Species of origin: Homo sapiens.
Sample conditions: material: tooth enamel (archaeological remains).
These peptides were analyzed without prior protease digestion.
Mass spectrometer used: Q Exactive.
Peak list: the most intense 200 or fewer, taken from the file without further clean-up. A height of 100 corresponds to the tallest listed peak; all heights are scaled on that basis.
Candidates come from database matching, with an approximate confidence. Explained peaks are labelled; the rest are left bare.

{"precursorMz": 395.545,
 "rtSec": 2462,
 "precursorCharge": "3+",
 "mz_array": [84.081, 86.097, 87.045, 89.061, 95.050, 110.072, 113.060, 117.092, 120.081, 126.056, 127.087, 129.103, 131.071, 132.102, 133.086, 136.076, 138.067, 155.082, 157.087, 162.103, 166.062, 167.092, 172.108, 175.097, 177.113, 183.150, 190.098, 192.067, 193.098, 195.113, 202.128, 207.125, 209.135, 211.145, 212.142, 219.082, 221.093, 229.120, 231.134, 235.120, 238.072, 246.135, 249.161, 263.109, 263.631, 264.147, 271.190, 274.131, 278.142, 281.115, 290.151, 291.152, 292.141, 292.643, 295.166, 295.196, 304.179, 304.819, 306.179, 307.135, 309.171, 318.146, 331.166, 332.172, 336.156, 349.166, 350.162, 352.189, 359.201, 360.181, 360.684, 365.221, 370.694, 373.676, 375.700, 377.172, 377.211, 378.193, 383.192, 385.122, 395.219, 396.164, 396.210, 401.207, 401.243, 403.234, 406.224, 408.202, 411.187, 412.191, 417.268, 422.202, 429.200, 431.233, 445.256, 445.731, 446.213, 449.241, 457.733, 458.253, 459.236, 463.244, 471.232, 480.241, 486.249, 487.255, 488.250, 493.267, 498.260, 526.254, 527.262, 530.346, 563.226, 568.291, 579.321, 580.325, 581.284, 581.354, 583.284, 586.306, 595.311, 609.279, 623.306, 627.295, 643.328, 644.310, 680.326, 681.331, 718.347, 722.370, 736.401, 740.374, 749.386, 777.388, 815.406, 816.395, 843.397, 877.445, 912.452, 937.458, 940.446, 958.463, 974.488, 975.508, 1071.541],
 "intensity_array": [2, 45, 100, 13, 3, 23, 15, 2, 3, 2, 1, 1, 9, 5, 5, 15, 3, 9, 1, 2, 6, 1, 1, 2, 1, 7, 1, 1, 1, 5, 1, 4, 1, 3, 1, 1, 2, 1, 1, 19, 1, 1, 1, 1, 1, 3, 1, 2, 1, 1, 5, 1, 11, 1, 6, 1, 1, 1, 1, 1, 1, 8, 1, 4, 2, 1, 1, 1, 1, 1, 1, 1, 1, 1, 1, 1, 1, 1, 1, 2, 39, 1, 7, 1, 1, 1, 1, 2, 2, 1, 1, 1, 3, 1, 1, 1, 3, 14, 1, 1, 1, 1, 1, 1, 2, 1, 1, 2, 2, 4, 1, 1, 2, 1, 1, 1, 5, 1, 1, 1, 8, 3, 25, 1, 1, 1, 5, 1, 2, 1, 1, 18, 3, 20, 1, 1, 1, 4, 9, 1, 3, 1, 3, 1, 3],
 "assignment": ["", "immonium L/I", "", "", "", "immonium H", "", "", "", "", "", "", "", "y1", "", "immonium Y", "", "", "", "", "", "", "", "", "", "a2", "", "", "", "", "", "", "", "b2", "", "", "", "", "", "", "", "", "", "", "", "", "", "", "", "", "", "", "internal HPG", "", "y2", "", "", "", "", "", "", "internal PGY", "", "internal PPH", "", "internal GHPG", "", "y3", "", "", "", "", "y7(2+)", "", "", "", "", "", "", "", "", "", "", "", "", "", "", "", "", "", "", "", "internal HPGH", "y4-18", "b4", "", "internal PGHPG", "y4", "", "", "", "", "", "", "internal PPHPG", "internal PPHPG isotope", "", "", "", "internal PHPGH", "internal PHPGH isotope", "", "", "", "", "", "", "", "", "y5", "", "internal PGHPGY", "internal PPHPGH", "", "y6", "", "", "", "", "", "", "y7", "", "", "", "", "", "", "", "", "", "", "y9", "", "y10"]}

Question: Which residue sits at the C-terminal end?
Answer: L/I, that is, leucine or isoleucine.

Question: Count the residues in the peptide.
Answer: 11 residues long.

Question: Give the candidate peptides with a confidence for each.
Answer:
* LPPHPGHPGYI, probability 99%

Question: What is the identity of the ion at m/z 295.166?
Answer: The signal at m/z 295.166 is annotated y2: the last 2 residues (YI), charge 1+.

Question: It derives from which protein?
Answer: Amelogenin, X isoform (AMELX, Q99217), residues 19 to 29; the same sequence is also encoded elsewhere (other genes: 1).

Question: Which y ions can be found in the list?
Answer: y1, y2, y3, y4, y5, y6, y7, y9 and y10.